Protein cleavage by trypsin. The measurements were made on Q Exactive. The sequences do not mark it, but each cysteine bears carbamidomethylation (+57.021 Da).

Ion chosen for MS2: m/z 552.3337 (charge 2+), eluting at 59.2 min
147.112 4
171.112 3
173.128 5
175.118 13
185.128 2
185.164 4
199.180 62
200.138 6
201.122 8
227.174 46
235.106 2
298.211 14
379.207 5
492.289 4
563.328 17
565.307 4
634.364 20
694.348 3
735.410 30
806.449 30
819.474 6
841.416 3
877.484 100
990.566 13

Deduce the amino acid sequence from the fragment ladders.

Taking the precursor at m/z 552.3337 with its charge of 2+, we get a neutral mass of 1102.653 Da.

y series from the C-terminal end, starting value H2O + H+ (19.018):
y1 175.118: +156.100 = R
y3 379.207: +204.089 = possibly F + G
y4 492.289: +113.082 = L/I
y5 563.328: +71.039 = A
y6 634.364: +71.036 = A
y7 735.410: +101.046 = T
y8 806.449: +71.039 = A
y9 877.484: +71.035 = A
y10 990.566: +113.082 = L/I
Whole peptide (MH+) minus the last y ion: 113.09 = L/I

The b-ion series, read from the N-terminus, with a start of 1.007 (one proton):
b2 227.174: +226.167 = perhaps L/I + L/I
b3 298.211: +71.037 = A

Reading, N- to C-terminus: LLAATAAL<204.089>R (unresolved stretches are given as masses). Leu and Ile weigh the same, so both are written L.

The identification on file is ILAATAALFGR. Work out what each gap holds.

204.089 Da is FG, whose residues add up to 204.090.
Peptide mass: 1102.650 Da (calculated).

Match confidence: very high, 99%
Interpreted peaks:
877.48,y9
199.18,a2
227.17,b2
735.41,y7
806.45,y8
634.36,y6
563.33,y5
298.21,b3
990.57,y10
175.12,y1
379.21,y3
492.29,y4
185.13,internal-LA